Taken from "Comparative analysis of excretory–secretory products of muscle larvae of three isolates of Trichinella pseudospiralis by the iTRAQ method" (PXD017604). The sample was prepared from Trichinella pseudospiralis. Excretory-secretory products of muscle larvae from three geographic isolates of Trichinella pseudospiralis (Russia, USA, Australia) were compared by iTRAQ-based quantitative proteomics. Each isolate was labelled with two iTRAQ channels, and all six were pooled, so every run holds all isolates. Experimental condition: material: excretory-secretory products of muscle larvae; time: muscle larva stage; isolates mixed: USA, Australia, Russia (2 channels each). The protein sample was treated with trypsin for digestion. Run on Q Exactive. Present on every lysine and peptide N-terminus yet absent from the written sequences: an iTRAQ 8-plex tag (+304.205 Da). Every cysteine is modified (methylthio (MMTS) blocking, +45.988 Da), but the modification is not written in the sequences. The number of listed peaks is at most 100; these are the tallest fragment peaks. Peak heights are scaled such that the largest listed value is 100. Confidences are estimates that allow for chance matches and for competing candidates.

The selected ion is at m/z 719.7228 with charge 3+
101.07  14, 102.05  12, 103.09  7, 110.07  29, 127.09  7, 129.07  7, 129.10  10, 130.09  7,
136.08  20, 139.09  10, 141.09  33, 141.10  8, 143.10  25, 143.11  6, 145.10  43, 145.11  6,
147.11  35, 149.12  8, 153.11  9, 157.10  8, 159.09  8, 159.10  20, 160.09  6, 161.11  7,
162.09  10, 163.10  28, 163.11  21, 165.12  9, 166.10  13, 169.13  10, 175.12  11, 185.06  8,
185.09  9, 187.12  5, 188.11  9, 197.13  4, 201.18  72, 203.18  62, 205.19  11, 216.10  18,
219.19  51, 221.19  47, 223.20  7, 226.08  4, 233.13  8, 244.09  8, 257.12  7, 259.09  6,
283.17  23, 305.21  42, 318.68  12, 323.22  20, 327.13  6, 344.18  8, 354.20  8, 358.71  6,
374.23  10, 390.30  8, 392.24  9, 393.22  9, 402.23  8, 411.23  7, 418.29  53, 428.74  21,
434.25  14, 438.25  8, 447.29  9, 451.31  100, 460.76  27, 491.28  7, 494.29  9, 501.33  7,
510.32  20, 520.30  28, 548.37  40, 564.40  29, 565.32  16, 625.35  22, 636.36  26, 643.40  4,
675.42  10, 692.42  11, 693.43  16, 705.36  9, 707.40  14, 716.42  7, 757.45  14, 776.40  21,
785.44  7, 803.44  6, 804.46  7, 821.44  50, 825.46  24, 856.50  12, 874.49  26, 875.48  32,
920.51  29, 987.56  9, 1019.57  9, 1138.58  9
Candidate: IM(ox)AANVVSDNEELK (high)
Calculated monoisotopic mass: 2156.1608 Da
Cleavages seen: 10 of 13
Neutral mass: 2156.147 Da
Termini: one end was not made by the enzyme
What each peak is: 102.05 (imm E), 305.21 (whole tag), 390.30 (a1), 418.29 (b1), 451.31 (y1), 501.33 (b2-CH4SO), 564.40 (y2), 565.32 (b2), 636.36 (b3), 643.40 (b4-CH4SO), 675.42 (y3-H2O), 693.43 (y3), 707.40 (b4), 804.46 (y4-H2O), 821.44 (b5), 856.50 (b6-CH4SO), 920.51 (b6), 1019.57 (b7), 1138.58 (y7)